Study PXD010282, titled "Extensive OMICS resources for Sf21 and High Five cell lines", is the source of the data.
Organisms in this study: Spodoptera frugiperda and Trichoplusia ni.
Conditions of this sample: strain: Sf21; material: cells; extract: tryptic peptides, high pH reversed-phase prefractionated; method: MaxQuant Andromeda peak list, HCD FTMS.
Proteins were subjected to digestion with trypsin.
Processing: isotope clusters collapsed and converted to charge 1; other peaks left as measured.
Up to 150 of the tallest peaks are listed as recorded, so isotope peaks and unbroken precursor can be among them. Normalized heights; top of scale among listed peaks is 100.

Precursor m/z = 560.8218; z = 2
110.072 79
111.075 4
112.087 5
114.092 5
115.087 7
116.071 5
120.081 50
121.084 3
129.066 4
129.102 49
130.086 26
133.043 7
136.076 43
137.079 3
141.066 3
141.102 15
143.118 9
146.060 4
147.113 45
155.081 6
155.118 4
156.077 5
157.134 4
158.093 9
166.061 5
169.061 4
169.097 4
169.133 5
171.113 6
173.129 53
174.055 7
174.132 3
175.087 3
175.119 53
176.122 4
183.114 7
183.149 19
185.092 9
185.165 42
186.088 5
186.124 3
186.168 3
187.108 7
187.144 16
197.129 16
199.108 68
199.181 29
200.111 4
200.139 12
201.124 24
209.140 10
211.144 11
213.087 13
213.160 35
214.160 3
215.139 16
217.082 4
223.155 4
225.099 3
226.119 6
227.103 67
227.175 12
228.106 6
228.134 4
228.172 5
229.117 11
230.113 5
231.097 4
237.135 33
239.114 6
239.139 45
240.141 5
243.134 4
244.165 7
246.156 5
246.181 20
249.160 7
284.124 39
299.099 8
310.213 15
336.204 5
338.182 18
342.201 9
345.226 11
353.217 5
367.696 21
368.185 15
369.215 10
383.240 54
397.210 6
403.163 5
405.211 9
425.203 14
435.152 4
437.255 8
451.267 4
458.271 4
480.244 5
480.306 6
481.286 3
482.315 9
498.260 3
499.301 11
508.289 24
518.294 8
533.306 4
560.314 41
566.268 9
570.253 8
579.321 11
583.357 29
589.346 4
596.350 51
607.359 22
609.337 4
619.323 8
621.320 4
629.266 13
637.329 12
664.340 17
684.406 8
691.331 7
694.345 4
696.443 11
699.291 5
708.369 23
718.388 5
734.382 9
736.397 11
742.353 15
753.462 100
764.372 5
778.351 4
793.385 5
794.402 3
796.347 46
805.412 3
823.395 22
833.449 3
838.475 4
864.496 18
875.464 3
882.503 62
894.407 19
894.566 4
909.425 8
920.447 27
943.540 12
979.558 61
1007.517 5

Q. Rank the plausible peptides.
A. [Formyl]-IPEGLTVHVK
Conf.: strong, 85%
Runners-up: nothing close

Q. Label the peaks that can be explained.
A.
- 110.072: imm H
- 111.075: imm H isotope
- 114.092: a1
- 129.102: y1-18
- 130.086: y1-17
- 147.113: y1
- 211.144: a2
- 228.172: y2-18
- 239.139: b2
- 240.141: b2 isotope
- 246.181: y2
- 284.124: int PEG
- 336.204: int VHV
- 338.182: int TVH
- 368.185: b3
- 383.240: y3
- 397.210: a4
- 425.203: b4
- 451.267: int LTVH
- 498.260: int PEGLT
- 583.357: y5
- 621.320: b6-18
- 696.443: y6
- 753.462: y7
- 864.496: y8-18
- 875.464: b8
- 882.503: y8
- 979.558: y9

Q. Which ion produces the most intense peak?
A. It is y7 at m/z 753.462: the last 7 residues (GLTVHVK), charge 1+.

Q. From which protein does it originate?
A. Large ribosomal subunit protein uL6 (RpL9, Q963B7, Spodoptera frugiperda), residues 12 to 21.